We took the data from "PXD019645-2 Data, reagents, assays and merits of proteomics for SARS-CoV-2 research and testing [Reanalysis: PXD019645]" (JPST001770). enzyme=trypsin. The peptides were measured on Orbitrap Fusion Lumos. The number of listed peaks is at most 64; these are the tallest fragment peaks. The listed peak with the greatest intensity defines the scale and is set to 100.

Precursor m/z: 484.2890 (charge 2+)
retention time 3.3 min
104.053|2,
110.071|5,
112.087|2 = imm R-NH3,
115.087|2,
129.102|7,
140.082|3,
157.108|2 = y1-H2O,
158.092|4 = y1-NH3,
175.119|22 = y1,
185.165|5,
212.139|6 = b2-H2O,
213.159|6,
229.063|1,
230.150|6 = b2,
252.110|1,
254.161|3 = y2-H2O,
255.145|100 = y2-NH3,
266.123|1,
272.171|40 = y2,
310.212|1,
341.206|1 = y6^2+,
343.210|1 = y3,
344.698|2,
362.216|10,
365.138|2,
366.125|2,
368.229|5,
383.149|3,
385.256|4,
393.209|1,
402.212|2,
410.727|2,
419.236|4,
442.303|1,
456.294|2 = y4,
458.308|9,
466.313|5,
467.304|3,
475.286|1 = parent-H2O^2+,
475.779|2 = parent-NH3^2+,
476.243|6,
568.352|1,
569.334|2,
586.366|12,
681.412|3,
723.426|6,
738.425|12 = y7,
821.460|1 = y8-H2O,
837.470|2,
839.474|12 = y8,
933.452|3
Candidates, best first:
1. KTGPQLAPR	99%
Mods: none
Chemical formula: C42H74N14O12
Precursor error: +2.5 ppm
Matched intensity: 63%
Bonds covered: 7 of 8
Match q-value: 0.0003
Precursor neutral mass: 966.563 Da
Order not fixed by the main ion series: P4-Q5